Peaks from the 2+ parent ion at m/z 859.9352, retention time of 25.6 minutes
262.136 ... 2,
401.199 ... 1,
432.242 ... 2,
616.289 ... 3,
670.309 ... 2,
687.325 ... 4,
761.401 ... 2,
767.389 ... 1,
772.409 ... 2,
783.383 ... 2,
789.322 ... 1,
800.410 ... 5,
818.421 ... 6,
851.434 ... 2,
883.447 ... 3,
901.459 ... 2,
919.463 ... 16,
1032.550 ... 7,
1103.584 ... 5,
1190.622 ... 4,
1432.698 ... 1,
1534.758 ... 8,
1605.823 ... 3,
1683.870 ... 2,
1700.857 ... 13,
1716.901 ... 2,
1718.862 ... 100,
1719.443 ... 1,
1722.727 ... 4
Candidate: IATDQSAITGESLAVDK - 99%
Modified residues: none
Theoretical neutral mass: 1717.8734 Da
Mass error: -10.2 ppm
Cleavages seen: 10 of 16
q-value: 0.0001
Protein match: Plasma membrane ATPase (PDIGIT_LOCUS4221, A0A9W4U9B9)
Termini: one end was not made by the enzyme
Ions assigned: 262.136 = y2; 401.199 = b4; 432.242 = y4; 616.289 = b6; 670.309 = b7-NH3; 687.325 = b7; 761.401 = y7; 772.409 = a8; 783.383 = b8-NH3; 800.410 = b8; 818.421 = y8; 851.434 = parent-NH3++; 883.447 = b9-H2O; 901.459 = b9; 919.463 = y9; 1032.550 = y10; 1103.584 = y11; 1190.622 = y12; 1534.758 = y15; 1718.862 = parent

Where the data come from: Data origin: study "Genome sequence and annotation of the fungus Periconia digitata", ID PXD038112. Organism(s): Periconia digitata. Protease used: trypsin. Analysis was carried out on timsTOF Pro.